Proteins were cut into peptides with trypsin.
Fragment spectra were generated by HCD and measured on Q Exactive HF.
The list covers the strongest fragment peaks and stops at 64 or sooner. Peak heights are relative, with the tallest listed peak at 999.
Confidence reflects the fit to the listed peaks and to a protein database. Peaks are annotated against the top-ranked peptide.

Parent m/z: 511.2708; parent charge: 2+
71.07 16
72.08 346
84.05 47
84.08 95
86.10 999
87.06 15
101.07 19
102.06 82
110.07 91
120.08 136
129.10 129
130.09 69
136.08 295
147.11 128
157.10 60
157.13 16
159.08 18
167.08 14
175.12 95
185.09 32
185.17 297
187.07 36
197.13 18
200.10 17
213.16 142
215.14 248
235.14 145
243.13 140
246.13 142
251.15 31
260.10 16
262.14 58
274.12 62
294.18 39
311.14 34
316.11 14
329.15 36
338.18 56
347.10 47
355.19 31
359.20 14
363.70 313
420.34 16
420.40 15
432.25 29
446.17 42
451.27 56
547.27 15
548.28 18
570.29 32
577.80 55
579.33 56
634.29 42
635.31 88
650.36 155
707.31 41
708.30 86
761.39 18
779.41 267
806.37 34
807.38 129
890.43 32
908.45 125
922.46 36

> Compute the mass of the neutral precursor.
(m/z − 1.00728) × 2 = 1020.527 Da.

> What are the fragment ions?
y(1) +R = 175.12 | y(2) +Y = 338.18 | y(3) +I = 451.27 | y(4) +Q = 579.33 | y(5) +A = 650.36 | y(6) +E = 779.41 | y(7) +E = 908.45 | b(2) +IE = 243.13 | y(6)-H2O = 761.39 | y(7)-H2O = 890.43 | a(2) = 215.14 | int AQ = 200.10 | int EAQ-H2O = 311.14 | int EAQ = 329.15 | immonium E-H2O = 84.05 | immonium L/I = 86.10 | immonium Q = 101.07 | immonium E = 102.06 | immonium Y = 136.08

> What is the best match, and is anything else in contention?
IEEAQIYR (confidence 0.99)
Probable co-eluting peptide: VLVC[Carbamidomethyl]DAVDK (2+, m/z 509.77): y(1) = 147.11 | b(2) = 213.16 | y(2) = 262.14 | y(4) = 432.25 | y(5) = 547.27 | y(6) = 707.31 | y(7) = 806.37